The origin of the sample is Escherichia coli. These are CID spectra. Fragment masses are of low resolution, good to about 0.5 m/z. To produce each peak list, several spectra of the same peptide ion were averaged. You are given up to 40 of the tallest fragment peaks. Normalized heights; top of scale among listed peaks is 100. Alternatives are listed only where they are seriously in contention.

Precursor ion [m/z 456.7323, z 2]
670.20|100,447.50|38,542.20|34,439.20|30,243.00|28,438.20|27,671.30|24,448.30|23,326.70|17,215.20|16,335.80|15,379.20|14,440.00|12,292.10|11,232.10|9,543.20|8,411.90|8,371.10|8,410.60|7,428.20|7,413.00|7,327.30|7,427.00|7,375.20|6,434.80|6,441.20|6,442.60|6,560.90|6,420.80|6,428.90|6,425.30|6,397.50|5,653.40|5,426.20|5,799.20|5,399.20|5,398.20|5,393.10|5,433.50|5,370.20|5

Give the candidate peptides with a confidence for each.
LEQYFGR
Estimated confidence: 99%

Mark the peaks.
a_2 at 215.20, y_2 at 232.10, b_2 at 243.00, y_5^2 at 335.80, b_3 at 371.10, y_3 at 379.20, prec-H2O^2 at 447.50, y_4 at 542.20, y_4 iso1 at 543.20, y_5 at 670.20, y_5 iso1 at 671.30

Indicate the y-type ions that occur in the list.
y2, y3, y4 and y5.

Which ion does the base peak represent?
It is y_5 at m/z 670.20: the last 5 residues (QYFGR), charge 1+.

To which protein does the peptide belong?
Small ribosomal subunit protein uS9 (rpsI, P0A7X3), residues 35 to 41.